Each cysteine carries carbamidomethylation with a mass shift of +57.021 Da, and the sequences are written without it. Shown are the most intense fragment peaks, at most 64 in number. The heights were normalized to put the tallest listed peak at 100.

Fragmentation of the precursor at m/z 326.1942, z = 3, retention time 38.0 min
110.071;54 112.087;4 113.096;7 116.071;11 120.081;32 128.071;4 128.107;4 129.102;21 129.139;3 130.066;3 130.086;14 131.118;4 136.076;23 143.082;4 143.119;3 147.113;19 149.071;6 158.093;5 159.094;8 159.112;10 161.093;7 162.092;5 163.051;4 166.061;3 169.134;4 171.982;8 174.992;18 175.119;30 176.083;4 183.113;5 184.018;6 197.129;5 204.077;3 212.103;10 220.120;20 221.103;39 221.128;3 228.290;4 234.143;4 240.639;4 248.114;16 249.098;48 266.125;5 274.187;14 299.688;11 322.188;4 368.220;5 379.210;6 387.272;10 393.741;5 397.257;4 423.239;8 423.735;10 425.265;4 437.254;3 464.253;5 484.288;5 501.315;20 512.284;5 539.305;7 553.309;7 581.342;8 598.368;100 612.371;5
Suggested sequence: LQHPNIVR
Conf.: 99%
Lower-ranked matches: none
Modifications: none
Elemental formula: C43H73N15O11
Mass error: -0.6 ppm
Share of listed intensity explained: 38%
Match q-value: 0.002
Neutral mass: 975.561 Da
Assigned peaks:
* 598.368 = y5
* 110.071 = immonium H
* 175.119 = y1
* 501.315 = y4
* 274.187 = y2
* 299.688 = y5++
* 423.735 = y7-NH3++
* 387.272 = y3
* 581.342 = y5-NH3
* 379.210 = b3
* 484.288 = y4-NH3
* 368.220 = y6++
* 158.093 = y1-NH3
* 112.087 = immonium R-NH3

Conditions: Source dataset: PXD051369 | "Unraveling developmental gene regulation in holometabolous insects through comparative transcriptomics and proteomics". The sample derives from Bombyx mori. Experimental condition: material: whole animal; time: egg, freshly laid (white); stage: egg. Proteolysis was carried out with trypsin. Setup: Orbitrap Exploris 480, HCD.